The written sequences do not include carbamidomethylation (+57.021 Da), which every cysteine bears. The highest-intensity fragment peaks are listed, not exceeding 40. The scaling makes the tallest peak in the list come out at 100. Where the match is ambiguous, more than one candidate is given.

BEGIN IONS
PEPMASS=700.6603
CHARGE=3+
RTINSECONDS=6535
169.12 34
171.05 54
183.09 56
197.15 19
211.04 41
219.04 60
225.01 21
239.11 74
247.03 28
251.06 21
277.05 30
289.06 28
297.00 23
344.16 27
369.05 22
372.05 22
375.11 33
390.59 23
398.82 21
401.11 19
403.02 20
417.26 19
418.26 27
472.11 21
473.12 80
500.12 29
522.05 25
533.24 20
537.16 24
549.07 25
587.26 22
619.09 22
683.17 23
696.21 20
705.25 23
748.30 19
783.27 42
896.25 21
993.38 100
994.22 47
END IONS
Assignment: DMAGM(+15.99)PVM(+15.99)ELPLSFMEAAK, 0.95
Theoretical neutral mass: 2098.9447 Da
Precursor error: +6.8 ppm
Intensity explained: 35%
Cleavages seen: 11 of 18
Protein: Uncharacterized protein ORF127 (ORF127, F1D1F0)
Position in protein: 259-277
Observed mass: 2098.959 Da
Peaks accounted for:
289.06  y3
418.26  y4
549.07  y5
696.21  y6
783.27  y7
896.25  y8
993.38  y9
247.03  b2
375.11  b4
522.05  b5
619.09  b6
401.11  y4-NH3
219.04  a2

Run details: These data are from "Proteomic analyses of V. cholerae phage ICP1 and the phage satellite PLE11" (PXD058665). Species listed for the study: Vibrio cholerae O1 biovar El Tor str. N16961 and Vibrio phage ICP1_2006_E. Experimental condition: strain: ICP1_2006_Dha_E deltaCRISPR deltacas2-3; material: purified ICP1 virions; genotype: PLE-negative host; treatment: infection with ICP1_2006_Dha_E deltaCRISPR deltacas2-3 at MOI 2.5. The protein sample was treated with trypsin for digestion. Precursors were fragmented using HCD; instrument: Orbitrap Fusion Lumos. Low-resolution MS/MS; allow 0.5 m/z on fragment masses.